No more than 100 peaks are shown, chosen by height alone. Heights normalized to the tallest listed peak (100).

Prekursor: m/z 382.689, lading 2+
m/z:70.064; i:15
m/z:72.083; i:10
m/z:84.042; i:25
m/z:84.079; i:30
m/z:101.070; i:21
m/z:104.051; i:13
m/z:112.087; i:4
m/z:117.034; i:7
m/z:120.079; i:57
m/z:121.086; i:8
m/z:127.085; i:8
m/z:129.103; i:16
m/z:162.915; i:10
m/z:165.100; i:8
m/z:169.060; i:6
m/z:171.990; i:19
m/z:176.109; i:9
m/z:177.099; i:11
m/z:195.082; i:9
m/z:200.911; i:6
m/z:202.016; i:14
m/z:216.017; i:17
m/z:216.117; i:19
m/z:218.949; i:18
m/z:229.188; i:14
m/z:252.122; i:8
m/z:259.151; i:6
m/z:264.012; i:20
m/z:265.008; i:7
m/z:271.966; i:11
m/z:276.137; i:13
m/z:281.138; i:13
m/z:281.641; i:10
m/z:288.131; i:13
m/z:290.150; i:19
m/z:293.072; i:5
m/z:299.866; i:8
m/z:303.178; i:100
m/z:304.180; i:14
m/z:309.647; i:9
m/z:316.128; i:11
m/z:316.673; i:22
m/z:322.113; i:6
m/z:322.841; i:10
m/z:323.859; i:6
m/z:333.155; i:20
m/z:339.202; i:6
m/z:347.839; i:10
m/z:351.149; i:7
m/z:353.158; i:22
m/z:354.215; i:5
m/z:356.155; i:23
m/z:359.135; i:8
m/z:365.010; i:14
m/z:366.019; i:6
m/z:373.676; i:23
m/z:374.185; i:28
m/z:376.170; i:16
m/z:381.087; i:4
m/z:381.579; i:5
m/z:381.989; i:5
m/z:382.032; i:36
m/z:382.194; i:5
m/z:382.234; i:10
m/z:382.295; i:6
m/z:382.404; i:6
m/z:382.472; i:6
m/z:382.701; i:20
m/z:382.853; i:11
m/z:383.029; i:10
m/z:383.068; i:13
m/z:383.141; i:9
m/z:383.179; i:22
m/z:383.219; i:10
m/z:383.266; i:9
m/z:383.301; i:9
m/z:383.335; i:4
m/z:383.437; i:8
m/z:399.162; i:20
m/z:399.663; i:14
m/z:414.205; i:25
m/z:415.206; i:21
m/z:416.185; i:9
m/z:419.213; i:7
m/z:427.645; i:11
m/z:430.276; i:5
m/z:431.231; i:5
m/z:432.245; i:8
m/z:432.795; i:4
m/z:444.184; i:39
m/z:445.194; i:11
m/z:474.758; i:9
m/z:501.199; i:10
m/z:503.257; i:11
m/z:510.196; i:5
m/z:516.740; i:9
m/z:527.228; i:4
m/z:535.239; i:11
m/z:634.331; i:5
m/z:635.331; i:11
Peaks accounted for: 303.18 [y3]; 120.08 [imm F]; 444.18 [b4-H2O]; 414.21 [y4-NH3]; 101.07 [imm Q]; 304.18 [y3 iso1]; 281.14 [y5-NH3(2+)]; 316.13 [b3-H2O]; 635.33 [y6]; 281.64 [y5-NH3(2+) iso1]; 169.06 [b2-H2O]; 431.23 [y4]; 112.09 [imm R-NH3]
Best hit: EGFQGAR
Confidence: moderate
Alternative assignments: none
Observed mass: 763.363 Da

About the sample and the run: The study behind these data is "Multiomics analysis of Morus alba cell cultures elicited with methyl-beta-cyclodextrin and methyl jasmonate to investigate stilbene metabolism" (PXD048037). The sample was prepared from Morus alba. Recorded for this sample: material: suspension culture cells; extract: total protein, phenol extraction, tryptic digest. Proteolysis: trypsin. Acquired on 6550 iFunnel Q-TOF LC/MS with CID.